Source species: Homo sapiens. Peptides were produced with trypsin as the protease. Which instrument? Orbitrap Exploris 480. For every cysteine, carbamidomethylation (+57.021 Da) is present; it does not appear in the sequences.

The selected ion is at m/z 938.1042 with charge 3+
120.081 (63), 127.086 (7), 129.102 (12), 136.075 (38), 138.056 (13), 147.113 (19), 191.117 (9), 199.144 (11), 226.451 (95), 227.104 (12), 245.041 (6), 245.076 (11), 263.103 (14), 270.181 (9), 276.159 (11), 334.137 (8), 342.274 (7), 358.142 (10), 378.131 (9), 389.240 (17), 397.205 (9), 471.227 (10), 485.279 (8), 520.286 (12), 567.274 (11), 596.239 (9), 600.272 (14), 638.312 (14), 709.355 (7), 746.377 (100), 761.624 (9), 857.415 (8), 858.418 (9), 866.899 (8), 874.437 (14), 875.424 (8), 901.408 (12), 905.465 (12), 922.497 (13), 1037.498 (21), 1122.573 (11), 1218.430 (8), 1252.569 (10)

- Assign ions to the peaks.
  120.081 immonium F, 129.102 y1-H2O+, 136.075 immonium Y, 147.113 y1+, 199.144 b2+, 227.104 PE internal, 245.076 DE internal, 263.103 FD internal, 270.181 b3+, 276.159 y2+, 358.142 PEM internal, 378.131 DFD internal, 389.240 y3+, 471.227 PEML internal, 485.279 b5+, 520.286 y4+, 567.274 PSGPVE internal, 600.272 PEMLE internal, 709.355 b8-NH3+, 746.377 y6+, 857.415 y7-NH3+, 874.437 y7+, 905.465 b10-NH3+, 922.497 b10+, 1037.498 y8+, 1122.573 b12+

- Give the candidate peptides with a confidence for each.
  VVANTPSGPVEAFDFDEYQPEMLEK (very high)

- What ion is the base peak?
  Assignment for m/z 746.377: y6+, i.e. the last 6 residues (PEMLEK), charge 1+.